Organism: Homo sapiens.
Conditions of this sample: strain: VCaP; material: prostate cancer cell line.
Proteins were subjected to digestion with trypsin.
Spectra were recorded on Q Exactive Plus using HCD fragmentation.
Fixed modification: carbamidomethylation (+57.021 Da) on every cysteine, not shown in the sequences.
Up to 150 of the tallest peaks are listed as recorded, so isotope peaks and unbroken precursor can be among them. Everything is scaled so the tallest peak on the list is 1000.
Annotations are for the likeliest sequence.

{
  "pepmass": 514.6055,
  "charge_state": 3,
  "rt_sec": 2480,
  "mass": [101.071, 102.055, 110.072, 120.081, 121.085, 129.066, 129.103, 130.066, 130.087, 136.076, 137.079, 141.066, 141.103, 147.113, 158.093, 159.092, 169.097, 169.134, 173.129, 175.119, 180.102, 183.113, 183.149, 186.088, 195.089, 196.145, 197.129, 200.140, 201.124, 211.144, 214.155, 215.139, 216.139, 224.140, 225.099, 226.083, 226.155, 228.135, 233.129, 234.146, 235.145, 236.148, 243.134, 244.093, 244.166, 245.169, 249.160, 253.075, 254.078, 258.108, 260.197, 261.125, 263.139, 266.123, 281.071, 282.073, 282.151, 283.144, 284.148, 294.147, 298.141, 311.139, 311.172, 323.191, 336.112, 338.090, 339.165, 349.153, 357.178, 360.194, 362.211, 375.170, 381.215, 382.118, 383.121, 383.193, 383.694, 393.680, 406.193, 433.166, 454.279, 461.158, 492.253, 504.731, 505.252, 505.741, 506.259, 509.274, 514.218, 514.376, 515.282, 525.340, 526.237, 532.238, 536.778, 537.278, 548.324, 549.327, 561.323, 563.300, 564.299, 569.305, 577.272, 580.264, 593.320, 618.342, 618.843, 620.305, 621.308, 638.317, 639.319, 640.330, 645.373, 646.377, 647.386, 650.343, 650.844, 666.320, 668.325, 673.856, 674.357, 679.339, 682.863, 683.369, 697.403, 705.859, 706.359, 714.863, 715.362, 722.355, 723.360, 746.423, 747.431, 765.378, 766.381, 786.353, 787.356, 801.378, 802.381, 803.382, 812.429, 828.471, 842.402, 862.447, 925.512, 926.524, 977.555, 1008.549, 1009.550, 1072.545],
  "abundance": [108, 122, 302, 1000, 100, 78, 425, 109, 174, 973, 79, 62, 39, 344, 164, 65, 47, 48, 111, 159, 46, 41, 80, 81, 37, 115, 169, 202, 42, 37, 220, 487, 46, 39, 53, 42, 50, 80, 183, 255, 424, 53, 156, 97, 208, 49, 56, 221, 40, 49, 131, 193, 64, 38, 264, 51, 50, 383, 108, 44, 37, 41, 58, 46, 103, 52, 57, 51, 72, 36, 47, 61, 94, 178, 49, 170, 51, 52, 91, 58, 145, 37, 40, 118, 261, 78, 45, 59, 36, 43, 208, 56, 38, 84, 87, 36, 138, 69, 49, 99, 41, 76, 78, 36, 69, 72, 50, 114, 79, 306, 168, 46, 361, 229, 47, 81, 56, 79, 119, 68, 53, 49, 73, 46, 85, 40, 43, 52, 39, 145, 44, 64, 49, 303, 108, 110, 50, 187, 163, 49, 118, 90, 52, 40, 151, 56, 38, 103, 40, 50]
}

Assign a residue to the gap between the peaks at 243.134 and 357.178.
That is a gap of 114.044, so it matches asparagine (N) (residue mass 114.043).

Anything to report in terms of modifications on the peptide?
Yes, record oxidation on M5.

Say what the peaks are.
* 102.055 = Imm-E
* 110.072 = Imm-H
* 129.103 = y1-H2O
* 130.087 = y1-NH3
* 147.113 = y1
* 215.139 = a2
* 243.134 = b2
* 260.197 = y2
* 339.165 = b3-H2O
* 357.178 = b3
* 454.279 = y4
* 536.778 = y9^2
* 537.278 = y9^2 13C
* 561.323 = y10-CH4SO^2
* 569.305 = y5
* 593.320 = y10^2
* 618.342 = y11-CH4SO^2
* 618.843 = y11-CH4SO^2 13C
* 650.343 = y11^2
* 650.844 = y11^2 13C
* 682.863 = y12-CH4SO^2
* 683.369 = y12-CH4SO^2 13C
* 697.403 = y6
* 705.859 = y12-H2O^2
* 706.359 = y12-H2O^2 13C
* 714.863 = y12^2
* 715.362 = y12^2 13C
* 812.429 = y7
* 925.512 = y8
* 1008.549 = y9-CH4SO
* 1009.550 = y9-CH4SO 13C
* 1072.545 = y9

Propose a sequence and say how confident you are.
LENLM[+15.9949]LDKDGHIK (99%)